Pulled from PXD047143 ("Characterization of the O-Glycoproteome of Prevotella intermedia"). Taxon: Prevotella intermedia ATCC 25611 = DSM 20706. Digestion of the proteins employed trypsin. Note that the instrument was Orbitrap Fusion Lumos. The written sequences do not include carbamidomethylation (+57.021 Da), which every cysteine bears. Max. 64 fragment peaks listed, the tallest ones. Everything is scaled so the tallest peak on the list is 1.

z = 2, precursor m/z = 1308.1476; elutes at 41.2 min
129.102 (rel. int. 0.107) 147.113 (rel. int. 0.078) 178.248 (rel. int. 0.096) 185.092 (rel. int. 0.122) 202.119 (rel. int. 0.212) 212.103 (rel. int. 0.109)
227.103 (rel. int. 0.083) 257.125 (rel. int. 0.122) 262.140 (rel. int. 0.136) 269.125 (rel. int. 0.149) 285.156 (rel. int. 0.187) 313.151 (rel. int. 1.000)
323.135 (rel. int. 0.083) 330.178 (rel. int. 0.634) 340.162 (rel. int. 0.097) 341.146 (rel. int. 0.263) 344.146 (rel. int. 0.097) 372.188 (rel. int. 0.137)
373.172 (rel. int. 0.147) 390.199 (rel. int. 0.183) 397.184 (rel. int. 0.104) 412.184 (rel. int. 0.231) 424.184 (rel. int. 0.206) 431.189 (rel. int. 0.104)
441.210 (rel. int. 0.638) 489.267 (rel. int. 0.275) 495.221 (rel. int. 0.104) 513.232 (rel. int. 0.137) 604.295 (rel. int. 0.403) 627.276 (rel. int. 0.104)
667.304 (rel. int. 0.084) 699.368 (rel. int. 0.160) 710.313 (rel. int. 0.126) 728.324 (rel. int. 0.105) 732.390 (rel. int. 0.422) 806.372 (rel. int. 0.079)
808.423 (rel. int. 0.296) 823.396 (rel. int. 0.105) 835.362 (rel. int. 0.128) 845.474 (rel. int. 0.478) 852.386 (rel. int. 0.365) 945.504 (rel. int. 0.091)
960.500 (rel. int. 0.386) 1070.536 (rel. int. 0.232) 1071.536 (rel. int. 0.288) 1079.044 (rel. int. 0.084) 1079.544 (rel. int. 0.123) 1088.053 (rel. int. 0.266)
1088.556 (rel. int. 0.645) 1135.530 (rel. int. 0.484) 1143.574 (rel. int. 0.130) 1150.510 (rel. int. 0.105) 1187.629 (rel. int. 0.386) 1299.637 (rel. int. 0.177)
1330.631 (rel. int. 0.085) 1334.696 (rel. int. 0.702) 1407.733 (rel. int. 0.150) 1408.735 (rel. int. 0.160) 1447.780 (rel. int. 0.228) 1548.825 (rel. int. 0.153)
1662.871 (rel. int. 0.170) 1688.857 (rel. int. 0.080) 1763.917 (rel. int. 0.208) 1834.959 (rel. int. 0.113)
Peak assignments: y1 at 147.113; y2 at 262.140; y3 at 390.199; y4 at 489.267; y5 at 604.295; y6 at 732.390; y7 at 845.474; y8 at 960.500; y9 at 1088.556; y10 at 1187.629; y11 at 1334.696; y12 at 1447.780; y13 at 1548.825; y14 at 1662.871; y15 at 1763.917; y16 at 1834.959; y19++ at 1088.053; b2 at 185.092; b3 at 313.151; b4 at 441.210; b6 at 667.304; b8 at 852.386; y1-H2O at 129.102; y3-H2O at 372.188; y3-NH3 at 373.172; y9-NH3 at 1071.536; y19-H2O++ at 1079.044; y19-NH3++ at 1079.544; y20-NH3++ at 1143.574; b4-NH3 at 424.184; b8-NH3 at 835.362; b11-H2O at 1150.510; a3 at 285.156; prec-NH3++ at 1299.637; int PE at 227.103; int QQ at 257.125; int PEN-H2O at 323.135; int PEN at 341.146; int PENA at 412.184; int PENAT at 513.232; int PENATN at 627.276
Candidates, best first:
#1 [+26.0157]-TGQQPENATNTIFVQDIKDVQDK (fair)
Observed mass: 2614.281 Da